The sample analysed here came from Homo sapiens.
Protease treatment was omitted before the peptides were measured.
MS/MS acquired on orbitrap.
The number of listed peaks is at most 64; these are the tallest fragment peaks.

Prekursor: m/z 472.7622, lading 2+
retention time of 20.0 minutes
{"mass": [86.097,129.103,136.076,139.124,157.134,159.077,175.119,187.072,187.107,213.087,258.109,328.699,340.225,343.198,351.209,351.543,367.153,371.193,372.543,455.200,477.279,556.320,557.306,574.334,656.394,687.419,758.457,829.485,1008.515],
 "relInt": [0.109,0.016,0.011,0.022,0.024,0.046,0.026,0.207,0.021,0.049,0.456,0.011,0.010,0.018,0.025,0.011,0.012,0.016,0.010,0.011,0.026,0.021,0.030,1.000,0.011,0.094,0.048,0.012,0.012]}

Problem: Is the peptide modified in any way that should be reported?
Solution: Modifications to report: none.

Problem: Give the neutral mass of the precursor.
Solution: Using (m/z − 1.00728) × 2, the mass is 943.510 Da.

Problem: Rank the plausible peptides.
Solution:
* DAAIPSKSR (prob. 0.99)

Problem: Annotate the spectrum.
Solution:
ion	m/z
L/I immonium	86.097
a2	159.077
y1	175.119
b2	187.072
b3	258.109
a4	343.198
b4	371.193
y4	477.279
y5-18	556.320
y5-17	557.306
y5	574.334
y6	687.419
y7	758.457
y8	829.485

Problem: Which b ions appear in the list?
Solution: b2, b3 and b4.